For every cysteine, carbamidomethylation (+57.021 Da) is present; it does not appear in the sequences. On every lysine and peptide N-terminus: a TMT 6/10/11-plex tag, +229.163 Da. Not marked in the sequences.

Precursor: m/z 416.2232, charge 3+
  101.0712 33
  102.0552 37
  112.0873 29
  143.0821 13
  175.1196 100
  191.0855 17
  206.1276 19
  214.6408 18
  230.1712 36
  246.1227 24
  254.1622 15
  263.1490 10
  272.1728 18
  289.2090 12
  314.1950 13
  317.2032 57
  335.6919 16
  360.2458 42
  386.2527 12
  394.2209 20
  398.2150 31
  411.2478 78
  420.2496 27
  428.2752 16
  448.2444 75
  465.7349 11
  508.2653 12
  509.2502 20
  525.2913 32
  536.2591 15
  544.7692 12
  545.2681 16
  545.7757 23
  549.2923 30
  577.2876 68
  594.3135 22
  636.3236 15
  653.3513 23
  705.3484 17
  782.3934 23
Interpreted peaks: 175.12 -> y1+ +R | 428.28 -> y3+ +PR | 214.64 -> y3++ | 335.69 -> y5++ +QN | 465.73 -> y7++ +ME | 317.20 -> b1+ +S | 448.24 -> b2+ +M | 577.29 -> b3+ +E | 705.35 -> b4+ +Q | 314.20 -> y2-NH3+ | 411.25 -> y3-NH3+ | 206.13 -> y3-NH3++ | 525.29 -> y4-NH3+ | 263.15 -> y4-NH3++ | 653.35 -> y5-NH3+ | 782.39 -> y6-NH3+ | 289.21 -> a1+ | 420.25 -> a2+ | 549.29 -> a3+ | 254.16 -> internal PR | 101.07 -> imm Q | 102.06 -> imm E | 112.09 -> imm R-NH3 | 230.17 -> tag ion
Assignment: SMEQNPRR 99%
Modifications: only the fixed ones; Elemental formula: C47[13C]4H88N17[15N]O16S; Calculated mass: 1245.6451 Da; Precursor error: +2.1 ppm; Bonds covered: 6 of 7; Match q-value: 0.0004; Species: Mus musculus; Observed mass: 1245.648 Da; Order not shown by the fragments: P6-R7

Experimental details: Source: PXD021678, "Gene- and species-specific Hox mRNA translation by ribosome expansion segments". In terms of species, the sample is from Mus musculus. Conditions of this sample: strain: C3H/10T1/2; material: cell lysate; extract: 4xS1m aptamer RNA pulldown, RNase A eluate. Enzyme used for proteolysis: trypsin. Instrument: LTQ Orbitrap Elite, HCD.